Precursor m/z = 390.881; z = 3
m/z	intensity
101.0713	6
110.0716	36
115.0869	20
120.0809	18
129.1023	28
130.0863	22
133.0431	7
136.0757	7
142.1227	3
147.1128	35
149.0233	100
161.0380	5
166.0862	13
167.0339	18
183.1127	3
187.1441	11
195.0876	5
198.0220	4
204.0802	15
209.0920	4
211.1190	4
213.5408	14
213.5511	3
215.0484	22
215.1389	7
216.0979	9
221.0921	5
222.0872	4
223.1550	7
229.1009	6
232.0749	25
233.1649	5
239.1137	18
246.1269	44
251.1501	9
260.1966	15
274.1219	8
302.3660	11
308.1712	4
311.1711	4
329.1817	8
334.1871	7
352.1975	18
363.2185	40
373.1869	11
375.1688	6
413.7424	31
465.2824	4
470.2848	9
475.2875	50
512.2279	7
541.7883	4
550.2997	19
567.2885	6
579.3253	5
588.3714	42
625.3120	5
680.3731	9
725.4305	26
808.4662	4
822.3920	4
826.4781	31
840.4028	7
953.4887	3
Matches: {"AC(cam)ITHISQLK": "50%", "AC(cam)ITHLSQLK": "50%"}
Neutral mass: 1169.621 Da
Marked peaks, taking the likeliest candidate:
  147.1128 y1 +K
  260.1966 y2 +L
  475.2875 y4 +SQ
  588.3714 y5 +I
  725.4305 y6 +H
  363.2185 y6++
  826.4781 y7 +T
  413.7424 y7++
  470.2848 y8++ +I
  550.2997 y9++ +C(cam)
  232.0749 b2 +AC(cam)
  129.1023 y1-H2O
  130.0863 y1-NH3
  808.4662 y7-H2O
  541.7883 y9-NH3++
  204.0802 a2
  187.1441 int(IT-CO)
  211.1190 int(TH-CO)
  215.1389 int(IT)
  216.0979 int(SQ)
  223.1550 int(HI-CO)
  239.1137 int(TH)
  246.1269 int(C(cam)I-CO)
  251.1501 int(HI)
  274.1219 int(C(cam)I)
  311.1711 int(ISQ-H2O)
  329.1817 int(ISQ)
  334.1871 int(ITH-H2O)
  352.1975 int(ITH)
  375.1688 int(C(cam)IT)
  465.2824 int(ITHI)
  512.2279 int(C(cam)ITH)
  101.0713 imm Q
  110.0716 imm H
  133.0431 imm C(cam)

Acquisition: Sampled organism(s): Legionella pneumophila. Proteins were proteolysed with trypsin. Instrument: Q Exactive, HCD.